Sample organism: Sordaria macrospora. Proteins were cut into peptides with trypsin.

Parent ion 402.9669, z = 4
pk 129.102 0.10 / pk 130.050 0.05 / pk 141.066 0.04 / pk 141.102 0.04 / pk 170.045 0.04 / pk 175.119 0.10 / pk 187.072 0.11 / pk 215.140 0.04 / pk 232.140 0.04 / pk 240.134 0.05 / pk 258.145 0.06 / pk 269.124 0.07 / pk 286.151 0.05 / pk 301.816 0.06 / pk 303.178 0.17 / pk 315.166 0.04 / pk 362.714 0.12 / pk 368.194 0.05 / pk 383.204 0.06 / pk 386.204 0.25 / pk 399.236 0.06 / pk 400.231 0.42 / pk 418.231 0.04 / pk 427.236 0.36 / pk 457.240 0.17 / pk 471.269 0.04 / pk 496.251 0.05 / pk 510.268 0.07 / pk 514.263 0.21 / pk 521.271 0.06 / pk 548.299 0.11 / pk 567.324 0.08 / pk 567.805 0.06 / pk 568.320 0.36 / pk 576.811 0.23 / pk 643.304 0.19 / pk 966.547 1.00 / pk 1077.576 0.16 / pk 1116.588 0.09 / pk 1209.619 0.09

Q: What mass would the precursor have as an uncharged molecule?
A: 1607.838 Da [(m/z − 1.00728) × 4].

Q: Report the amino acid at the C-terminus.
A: That is arginine (R).

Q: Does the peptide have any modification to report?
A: The answer is no.

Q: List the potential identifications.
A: KEGAAGELERPAPAGR
Probability correct: 99%

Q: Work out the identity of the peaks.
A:
  966.547 y9+
  400.231 y4+
  427.236 y8++
  568.320 y6+
  386.204 b4+
  576.811 y11++
  514.263 b6+
  643.304 b7+
  303.178 y3+
  457.240 b5+
  1077.576 y10-H2O+
  362.714 y7++
  548.299 y10++
  187.072 internal EG
  175.119 y1+
  1209.619 b12+
  567.805 y11-H2O++
  258.145 b2+
  399.236 internal LER
  383.204 y4-NH3+
  521.271 b10++
  496.251 b6-H2O+
  240.134 b2-H2O+
  286.151 y3-NH3+
  368.194 b4-H2O+
  232.140 y2+
  418.231 y8-H2O++
  315.166 b3+
  471.269 y5+